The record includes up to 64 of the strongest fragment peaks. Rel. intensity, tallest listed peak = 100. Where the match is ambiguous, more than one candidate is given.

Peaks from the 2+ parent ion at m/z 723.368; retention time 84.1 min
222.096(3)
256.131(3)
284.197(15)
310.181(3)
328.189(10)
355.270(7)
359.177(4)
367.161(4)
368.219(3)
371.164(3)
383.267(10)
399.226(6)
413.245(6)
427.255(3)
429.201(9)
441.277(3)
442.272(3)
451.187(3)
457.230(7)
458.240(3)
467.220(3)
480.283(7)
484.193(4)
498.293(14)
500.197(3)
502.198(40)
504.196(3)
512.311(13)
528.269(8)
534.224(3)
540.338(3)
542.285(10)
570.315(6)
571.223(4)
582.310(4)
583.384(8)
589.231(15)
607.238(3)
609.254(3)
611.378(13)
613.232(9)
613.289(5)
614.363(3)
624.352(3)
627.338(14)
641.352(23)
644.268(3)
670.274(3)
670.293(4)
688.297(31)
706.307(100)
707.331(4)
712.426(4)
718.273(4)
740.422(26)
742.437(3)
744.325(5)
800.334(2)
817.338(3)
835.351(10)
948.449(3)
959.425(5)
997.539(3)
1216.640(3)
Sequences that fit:
#1 AVLVDLEPGTMDSV | high, 99%
Backbone bonds with an ion: 7 of 13 | Neutral mass: 1444.721 Da | Residues whose order the peaks leave open: A1-L3, G9-T10, M11-V14
Ion assignments: internal-PGT (256.131) | b3+ (284.197) | internal-LVD (328.189) | a4+ (355.270) | b4+ (383.267) | internal-VLVD (427.255) | y4+ (451.187) | internal-VDLE (457.230) | b5-H2O+ (480.283) | b5+ (498.293) | internal-PGTMD (502.198) | y5-H2O+ (534.224) | a6+ (583.384) | internal-PGTMDS (589.231) | y6+ (609.254) | b6+ (611.378) | y7-H2O+ (688.297) | y7+ (706.307) | a7+ (712.426) | b7+ (740.422) | y8-H2O+ (817.338) | y8+ (835.351)

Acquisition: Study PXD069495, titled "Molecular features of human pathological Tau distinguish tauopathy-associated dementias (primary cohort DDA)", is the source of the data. Origin (species): Homo sapiens. Conditions of this sample: material: cerebral cortex; clinical group: Alzheimer disease; extract: sarkosyl-insoluble fraction. Cleaved with trypsin. Instrument | timsTOF Pro.